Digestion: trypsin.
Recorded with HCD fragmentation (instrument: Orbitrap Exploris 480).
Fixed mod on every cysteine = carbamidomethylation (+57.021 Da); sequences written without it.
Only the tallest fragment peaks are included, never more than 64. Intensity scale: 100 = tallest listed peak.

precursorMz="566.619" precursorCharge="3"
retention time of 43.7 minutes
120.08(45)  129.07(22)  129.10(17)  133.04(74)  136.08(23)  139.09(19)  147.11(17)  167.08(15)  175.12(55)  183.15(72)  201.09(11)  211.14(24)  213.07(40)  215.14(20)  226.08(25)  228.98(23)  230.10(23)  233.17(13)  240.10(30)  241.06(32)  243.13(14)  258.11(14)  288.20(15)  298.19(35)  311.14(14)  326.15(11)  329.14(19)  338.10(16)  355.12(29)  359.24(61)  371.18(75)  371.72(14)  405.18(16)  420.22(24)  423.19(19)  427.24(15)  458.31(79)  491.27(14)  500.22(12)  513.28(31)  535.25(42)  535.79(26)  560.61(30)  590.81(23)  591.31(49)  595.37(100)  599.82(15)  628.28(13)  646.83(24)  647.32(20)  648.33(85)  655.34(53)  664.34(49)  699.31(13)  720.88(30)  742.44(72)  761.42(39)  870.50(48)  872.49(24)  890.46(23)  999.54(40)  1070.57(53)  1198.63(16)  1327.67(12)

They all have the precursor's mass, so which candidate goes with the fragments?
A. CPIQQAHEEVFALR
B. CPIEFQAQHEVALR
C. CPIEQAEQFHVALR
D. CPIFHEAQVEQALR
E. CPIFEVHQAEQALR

The peptide is CPIEQAEQFHVALR (C).

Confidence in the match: firm
Assigned peaks: 120.08 immonium F | 133.04 a1 | 175.12 y1 | 183.15 internal PI-CO | 201.09 internal AE | 211.14 internal PI | 215.14 internal IE-CO | 230.10 a2 | 240.10 internal EQ-H2O | 243.13 internal IE | 258.11 internal EQ | 288.20 y2 | 298.19 y5(2+) | 311.14 internal EQA-H2O | 329.14 internal EQA | 359.24 y3 | 371.18 b3 | 371.72 y6(2+) | 405.18 internal EQF | 427.24 y7-NH3(2+) | 458.31 y4 | 491.27 y8-H2O(2+) | 500.22 b4 | 513.28 y13(3+) | 535.79 y9(2+) | 560.61 prec-H2O(3+) | 590.81 y10-H2O(2+) | 591.31 y10-NH3(2+) | 595.37 y5 | 599.82 y10(2+) | 628.28 b5 | 655.34 y11-H2O(2+) | 664.34 y11(2+) | 699.31 b6 | 720.88 y12(2+) | 742.44 y6 | 870.50 y7 | 999.54 y8 | 1070.57 y9 | 1198.63 y10 | 1327.67 y11